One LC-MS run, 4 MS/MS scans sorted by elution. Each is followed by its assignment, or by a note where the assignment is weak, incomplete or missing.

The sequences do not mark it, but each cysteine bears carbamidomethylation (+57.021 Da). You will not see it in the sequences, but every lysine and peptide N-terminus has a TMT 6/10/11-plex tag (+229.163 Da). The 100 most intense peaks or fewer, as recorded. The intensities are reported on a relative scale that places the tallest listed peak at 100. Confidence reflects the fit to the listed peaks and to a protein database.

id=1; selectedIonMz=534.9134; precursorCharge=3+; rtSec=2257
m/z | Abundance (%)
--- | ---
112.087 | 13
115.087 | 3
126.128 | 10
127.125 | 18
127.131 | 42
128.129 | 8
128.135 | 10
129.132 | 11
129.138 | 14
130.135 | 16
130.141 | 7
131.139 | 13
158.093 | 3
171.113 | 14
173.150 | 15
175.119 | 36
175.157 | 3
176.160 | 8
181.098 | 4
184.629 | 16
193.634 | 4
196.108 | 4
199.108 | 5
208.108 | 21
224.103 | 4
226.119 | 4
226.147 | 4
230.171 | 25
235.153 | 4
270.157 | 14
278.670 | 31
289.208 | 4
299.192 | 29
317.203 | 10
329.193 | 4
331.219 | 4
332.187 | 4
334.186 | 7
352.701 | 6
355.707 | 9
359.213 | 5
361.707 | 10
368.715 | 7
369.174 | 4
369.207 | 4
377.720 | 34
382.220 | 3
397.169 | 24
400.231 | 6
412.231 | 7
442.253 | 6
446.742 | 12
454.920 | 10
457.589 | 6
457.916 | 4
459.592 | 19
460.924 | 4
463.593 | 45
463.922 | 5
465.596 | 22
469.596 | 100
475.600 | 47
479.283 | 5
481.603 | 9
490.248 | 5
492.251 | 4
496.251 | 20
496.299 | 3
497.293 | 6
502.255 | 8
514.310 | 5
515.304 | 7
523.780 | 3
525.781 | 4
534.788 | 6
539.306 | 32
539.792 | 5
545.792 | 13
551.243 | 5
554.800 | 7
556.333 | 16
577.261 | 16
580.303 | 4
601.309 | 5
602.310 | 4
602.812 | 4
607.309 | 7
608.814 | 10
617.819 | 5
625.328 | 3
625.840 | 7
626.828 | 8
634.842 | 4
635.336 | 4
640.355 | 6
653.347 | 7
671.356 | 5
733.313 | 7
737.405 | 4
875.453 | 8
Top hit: S[Phospho]PTSS[Phospho]PTPQRR
Estimated confidence: leaning
Other contenders: S[Phospho]PTSSPT[Phospho]PQRR - doubtful; SPTS[Phospho]S[Phospho]PTPQRR - doubtful
Matched peaks (best match): imm R-NH3 112.087, reporter ion 126.128, reporter ion 127.125, reporter ion 127.131, reporter ion 128.129, reporter ion 128.135, reporter ion 129.132, reporter ion 129.138, reporter ion 130.135, reporter ion 130.141, reporter ion 131.139, y1-NH3 158.093, y1 175.119, intact tag 230.171, y4-NH3^2 270.157, y4^2 278.670, y5^2 329.193, y2 331.219, y6-H2O^2 368.715, a1 369.174, y6-NH3^2 369.207, y6^2 377.720, int PQR 382.220, b1 397.169, y7-H3PO4^2 412.231, y3-NH3 442.253, b3-H3PO4 497.293, precursor-H3PO4^3 502.255, y4-NH3 539.306, y10-H3PO4^2 554.800, y4 556.333, b3-H2O 577.261, y5-NH3 640.355, y6-NH3 737.405

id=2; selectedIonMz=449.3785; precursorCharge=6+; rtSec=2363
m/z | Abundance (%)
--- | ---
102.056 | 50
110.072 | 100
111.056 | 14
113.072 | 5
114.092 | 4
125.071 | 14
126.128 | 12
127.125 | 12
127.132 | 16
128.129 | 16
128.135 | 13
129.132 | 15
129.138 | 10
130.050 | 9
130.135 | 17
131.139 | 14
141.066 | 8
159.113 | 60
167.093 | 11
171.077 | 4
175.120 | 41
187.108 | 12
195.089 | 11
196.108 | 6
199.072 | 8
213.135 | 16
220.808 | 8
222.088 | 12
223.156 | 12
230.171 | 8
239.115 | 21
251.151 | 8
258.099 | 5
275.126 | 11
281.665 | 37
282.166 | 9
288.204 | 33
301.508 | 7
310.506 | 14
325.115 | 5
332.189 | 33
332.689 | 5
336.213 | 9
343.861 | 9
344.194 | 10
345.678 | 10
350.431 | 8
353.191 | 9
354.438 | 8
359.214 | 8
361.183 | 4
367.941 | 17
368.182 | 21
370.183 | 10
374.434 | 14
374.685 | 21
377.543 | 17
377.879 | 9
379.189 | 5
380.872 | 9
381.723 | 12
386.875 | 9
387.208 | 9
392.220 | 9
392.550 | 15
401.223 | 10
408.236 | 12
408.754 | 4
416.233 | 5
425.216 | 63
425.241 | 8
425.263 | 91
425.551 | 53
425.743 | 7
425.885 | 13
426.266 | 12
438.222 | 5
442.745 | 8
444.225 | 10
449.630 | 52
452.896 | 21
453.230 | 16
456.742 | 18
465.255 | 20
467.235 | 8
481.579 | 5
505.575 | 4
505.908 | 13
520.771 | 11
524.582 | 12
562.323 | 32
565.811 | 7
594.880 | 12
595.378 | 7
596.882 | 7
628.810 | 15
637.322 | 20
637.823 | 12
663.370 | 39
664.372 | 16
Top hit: ERREEQTDTSDGES[Phospho]VTHHIR
Estimated confidence: tentative
Other contenders: ERREEQTDT[Phospho]SDGESVTHHIR - doubtful; ERREEQTDTS[Phospho]DGESVTHHIR - doubtful
Matched peaks (best match): imm E 102.056, imm H 110.072, reporter ion 126.128, reporter ion 127.125, reporter ion 127.132, reporter ion 128.129, reporter ion 128.135, reporter ion 129.132, reporter ion 129.138, reporter ion 130.135, reporter ion 131.139, y1 175.120, y3^2 213.135, int HI-CO 223.156, intact tag 230.171, int TH 239.115, int HI 251.151, int HH 275.126, y4^2 281.665, y4^2 iso1 282.166, y2 288.204, b5^3 310.506, y5^2 332.189, y5^2 iso1 332.689, b3^2 336.213, b6^3 353.191, b1 359.214, y6^2 381.723, b7^3 386.875, b7^3 iso1 387.208, b4-NH3^2 392.220, y3-NH3 408.236, y7-H3PO4^2 416.233, b8^3 425.216, y3 425.263, b8^3 iso1 425.551, b8^3 iso2 425.885, b5-NH3^2 456.742, b5^2 465.255, b6-NH3^2 520.771, y4 562.323, b8-NH3^2 628.810, b8^2 637.322, b8^2 iso1 637.823, y5 663.370, y5 iso1 664.372

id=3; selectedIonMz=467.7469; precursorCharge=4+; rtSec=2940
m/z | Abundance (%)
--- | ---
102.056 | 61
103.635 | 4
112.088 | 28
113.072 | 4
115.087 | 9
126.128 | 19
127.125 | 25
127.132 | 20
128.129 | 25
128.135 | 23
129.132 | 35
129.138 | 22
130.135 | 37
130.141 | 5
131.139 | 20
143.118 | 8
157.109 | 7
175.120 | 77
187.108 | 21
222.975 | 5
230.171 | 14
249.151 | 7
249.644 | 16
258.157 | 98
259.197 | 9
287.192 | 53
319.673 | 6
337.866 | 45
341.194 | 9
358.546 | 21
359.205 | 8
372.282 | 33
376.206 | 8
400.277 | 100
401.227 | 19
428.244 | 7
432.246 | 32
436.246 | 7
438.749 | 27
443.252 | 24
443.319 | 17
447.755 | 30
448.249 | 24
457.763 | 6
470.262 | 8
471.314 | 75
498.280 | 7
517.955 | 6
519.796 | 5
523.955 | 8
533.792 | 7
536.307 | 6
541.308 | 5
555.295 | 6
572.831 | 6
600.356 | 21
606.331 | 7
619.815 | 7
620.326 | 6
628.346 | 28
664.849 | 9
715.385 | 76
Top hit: GLAEDVTRTT[Phospho]PSRR
Estimated confidence: tentative
Other contenders: GLAEDVT[Phospho]RTTPSRR - doubtful; GLAEDVTRT[Phospho]TPSRR - doubtful
Matched peaks (best match): imm E 102.056, imm R-NH3 112.088, reporter ion 126.128, reporter ion 127.125, reporter ion 127.132, reporter ion 128.129, reporter ion 128.135, reporter ion 129.132, reporter ion 129.138, reporter ion 130.135, reporter ion 130.141, reporter ion 131.139, y1-H2O 157.109, y1 175.120, intact tag 230.171, y4-H2O^2 249.151, y4-NH3^2 249.644, y4^2 258.157, a1 259.197, b1 287.192, int PSR 341.194, int TRT 359.205, a2 372.282, b2 400.277, y3-NH3 401.227, precursor-H3PO4^4 443.252, a3 443.319, b3 471.314, y4-NH3 498.280, b8^2 536.307, b4 600.356, b10-H3PO4^2 628.346, b5 715.385

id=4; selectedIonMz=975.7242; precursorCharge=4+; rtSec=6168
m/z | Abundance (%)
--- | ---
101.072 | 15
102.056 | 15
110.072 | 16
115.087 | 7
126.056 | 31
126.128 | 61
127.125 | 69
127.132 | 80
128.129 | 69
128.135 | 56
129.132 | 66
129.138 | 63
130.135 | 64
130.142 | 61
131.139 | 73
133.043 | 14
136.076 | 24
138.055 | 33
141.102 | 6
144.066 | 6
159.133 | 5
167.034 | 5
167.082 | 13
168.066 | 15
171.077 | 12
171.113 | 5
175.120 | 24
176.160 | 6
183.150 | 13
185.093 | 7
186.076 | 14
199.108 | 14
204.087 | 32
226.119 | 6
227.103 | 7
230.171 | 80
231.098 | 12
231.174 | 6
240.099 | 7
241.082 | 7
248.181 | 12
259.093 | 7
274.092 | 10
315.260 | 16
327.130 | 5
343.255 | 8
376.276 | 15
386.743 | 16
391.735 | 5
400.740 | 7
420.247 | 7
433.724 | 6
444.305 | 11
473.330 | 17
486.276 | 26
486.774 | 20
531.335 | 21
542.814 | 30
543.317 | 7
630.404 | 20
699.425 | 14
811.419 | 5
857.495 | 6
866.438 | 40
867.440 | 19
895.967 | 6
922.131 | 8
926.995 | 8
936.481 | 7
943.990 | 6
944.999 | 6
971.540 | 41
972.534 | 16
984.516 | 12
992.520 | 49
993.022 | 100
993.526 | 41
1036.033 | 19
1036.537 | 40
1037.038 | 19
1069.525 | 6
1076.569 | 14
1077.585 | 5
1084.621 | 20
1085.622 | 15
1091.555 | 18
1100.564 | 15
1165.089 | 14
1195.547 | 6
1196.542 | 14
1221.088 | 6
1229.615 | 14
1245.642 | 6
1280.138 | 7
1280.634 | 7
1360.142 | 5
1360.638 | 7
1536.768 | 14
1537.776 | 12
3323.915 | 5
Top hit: ITSVS[Phospho]TGNLCTEEQSPPPRPEAYPIPTQTYTR
Estimated confidence: leaning
Other contenders: ITSVST[Phospho]GNLCTEEQSPPPRPEAYPIPTQTYTR - doubtful
Matched peaks (best match): imm Q 101.072, imm E 102.056, reporter ion 126.128, reporter ion 127.125, reporter ion 127.132, reporter ion 128.129, reporter ion 128.135, reporter ion 129.132, reporter ion 129.138, reporter ion 130.135, reporter ion 130.142, reporter ion 131.139, imm C(cam) 133.043, imm Y 136.076, y1 175.120, intact tag 230.171, intact tag iso1 231.174, a1 315.260, b1 343.255, y7^2 433.724, b2 444.305, b3 531.335, b4 630.404, b5-H3PO4 699.425, b7-H3PO4 857.495, y7 866.438, y7 iso1 867.440, y16^2 943.990, b8-H3PO4 971.540, y17^2 992.520, y17^2 iso1 993.022, y17^2 iso2 993.526, y18^2 1036.033, y18^2 iso1 1036.537, y18^2 iso2 1037.038, b8 1069.525, y9 1076.569, b9-H3PO4 1084.621, b9-H3PO4 iso1 1085.622, y19-NH3^2 1091.555, y13 1536.768, y13 iso1 1537.776

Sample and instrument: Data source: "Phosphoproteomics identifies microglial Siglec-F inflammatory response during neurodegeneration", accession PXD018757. The sample was obtained from Mus musculus. Recorded for this sample: method: TMT labelled, phosphopeptide enrichment, LC-MS/MS. Proteins were proteolysed with trypsin. Fragmented using HCD.